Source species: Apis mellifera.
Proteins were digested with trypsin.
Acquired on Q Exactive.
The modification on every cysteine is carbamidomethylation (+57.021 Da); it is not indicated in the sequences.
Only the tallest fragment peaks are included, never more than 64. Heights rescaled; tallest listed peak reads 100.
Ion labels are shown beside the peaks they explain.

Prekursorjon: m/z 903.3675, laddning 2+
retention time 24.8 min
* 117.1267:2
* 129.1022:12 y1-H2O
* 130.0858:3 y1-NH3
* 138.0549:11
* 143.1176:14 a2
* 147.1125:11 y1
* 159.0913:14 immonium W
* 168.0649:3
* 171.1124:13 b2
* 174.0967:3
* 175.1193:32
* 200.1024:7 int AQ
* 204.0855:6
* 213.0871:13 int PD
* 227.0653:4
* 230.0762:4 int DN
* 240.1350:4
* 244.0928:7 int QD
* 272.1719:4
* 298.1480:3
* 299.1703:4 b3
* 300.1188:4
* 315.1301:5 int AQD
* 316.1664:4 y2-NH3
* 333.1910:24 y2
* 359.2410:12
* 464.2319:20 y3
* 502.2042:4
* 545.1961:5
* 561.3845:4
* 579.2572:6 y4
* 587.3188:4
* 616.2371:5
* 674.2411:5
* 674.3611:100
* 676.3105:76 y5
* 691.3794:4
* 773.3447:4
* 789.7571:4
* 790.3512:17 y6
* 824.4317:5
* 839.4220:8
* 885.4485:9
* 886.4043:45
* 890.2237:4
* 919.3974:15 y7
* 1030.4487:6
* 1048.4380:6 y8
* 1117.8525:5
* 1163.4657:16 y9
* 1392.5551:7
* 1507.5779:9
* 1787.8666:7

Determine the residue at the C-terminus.
That is lysine (K).

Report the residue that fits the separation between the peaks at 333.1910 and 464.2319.
Taking the difference yields 131.0409, in agreement with methionine (M), residue mass 131.0405.

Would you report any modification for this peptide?
No, nothing to report.

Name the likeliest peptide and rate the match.
#1 VAQDNDDEENPDMWK, confident

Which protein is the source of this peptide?
Vesicle-associated membrane protein-associated protein B (409934, A0A7M7R435), residues 95 to 109.

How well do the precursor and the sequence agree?
The expected m/z is 903.3678, making the error -0.3 ppm.

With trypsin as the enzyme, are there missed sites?
The peptide contains none.

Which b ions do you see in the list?
b2 and b3.